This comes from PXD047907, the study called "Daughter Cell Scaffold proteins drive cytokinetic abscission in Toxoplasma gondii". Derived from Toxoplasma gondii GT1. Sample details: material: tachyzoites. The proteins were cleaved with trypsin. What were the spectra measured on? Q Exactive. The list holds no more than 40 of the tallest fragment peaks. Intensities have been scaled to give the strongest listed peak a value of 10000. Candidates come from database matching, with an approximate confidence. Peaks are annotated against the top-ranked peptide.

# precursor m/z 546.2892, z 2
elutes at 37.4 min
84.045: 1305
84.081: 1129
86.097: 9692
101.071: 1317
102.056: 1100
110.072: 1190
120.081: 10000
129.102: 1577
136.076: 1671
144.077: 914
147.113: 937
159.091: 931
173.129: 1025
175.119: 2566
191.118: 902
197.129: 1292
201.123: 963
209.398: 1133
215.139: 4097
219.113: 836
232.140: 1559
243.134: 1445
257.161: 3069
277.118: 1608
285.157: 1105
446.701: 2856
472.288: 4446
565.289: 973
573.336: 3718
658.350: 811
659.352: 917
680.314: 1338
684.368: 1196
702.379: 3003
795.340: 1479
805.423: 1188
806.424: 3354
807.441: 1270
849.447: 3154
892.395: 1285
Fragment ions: 175.119: y(1)+ +R, 472.288: y(4)+ +PSL, 573.336: y(5)+ +T, 702.379: y(6)+ +E, 849.447: y(7)+ +F, 243.134: b(2)+ +EL, 684.368: y(6)-H2O+, 102.056: a(1)+, 215.139: a(2)+, 173.129: int. SL-CO, 201.123: int. SL, 277.118: int. FE, 84.045: imm E-H2O, 86.097: imm L/I, 120.081: imm F
Top hit: ELFETPSLR
ID confidence: very high, 99%
Calculated mass: 1090.5659 Da; Backbone bonds with an ion: 5 of 8; Species: Toxoplasma gondii; Precursor neutral mass: 1090.564 Da